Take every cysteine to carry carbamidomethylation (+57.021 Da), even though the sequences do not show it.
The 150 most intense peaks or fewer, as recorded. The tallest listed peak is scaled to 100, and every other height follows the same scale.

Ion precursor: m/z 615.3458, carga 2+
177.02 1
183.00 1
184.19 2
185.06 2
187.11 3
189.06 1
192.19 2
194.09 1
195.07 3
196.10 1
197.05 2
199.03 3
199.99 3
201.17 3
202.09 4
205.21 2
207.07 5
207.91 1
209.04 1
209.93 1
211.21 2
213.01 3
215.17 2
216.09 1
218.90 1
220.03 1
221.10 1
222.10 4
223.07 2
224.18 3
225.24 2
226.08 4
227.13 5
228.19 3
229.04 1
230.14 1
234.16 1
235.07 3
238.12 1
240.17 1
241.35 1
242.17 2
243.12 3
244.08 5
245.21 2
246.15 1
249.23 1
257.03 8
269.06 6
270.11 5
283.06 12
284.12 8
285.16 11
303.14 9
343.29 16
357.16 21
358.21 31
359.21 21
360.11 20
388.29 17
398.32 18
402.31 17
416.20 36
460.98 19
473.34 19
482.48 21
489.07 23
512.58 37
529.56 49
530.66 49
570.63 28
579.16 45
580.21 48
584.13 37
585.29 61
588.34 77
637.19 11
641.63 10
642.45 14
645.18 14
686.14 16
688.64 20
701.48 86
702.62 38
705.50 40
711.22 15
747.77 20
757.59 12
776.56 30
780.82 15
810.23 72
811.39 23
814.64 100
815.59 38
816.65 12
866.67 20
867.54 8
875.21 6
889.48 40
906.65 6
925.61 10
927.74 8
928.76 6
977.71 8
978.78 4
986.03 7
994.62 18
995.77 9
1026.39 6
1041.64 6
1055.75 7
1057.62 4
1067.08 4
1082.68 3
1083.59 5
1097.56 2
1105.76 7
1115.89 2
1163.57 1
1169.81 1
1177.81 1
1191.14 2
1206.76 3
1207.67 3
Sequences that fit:
- TSNILLDANLR - high, 99%
Mods: none
Molecular formula: C52H92N16O18
Calculated monoisotopic mass: 1228.6776 Da
Mass error: -0.4 ppm
Intensity explained: 35%
Bond coverage: 8 of 10
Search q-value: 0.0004
Measured neutral mass: 1228.677 Da
Identified fragments:
b3-H2O 285.16
b3 303.14
a4 388.29
b4-H2O 398.32
y3 402.31
b4 416.20
y4 473.34
b5 529.56
y5 588.34
b6 642.45
y6 701.48
y6 iso1 702.62
b7 757.59
y7 814.64
y7 iso1 815.59
b9-NH3 925.61
y8 927.74
y8 iso1 928.76
y9 1041.64
b10 1055.75

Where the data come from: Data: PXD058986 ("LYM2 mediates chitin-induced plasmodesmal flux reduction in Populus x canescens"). Biological source: Populus tremula x Populus alba. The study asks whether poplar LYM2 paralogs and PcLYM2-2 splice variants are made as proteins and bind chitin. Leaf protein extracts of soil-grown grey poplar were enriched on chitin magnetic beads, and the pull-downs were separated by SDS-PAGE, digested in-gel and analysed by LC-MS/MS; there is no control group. The protease here was trypsin. Spectra were acquired on LTQ Orbitrap Velos. Low-resolution MS/MS; allow 0.5 m/z on fragment masses.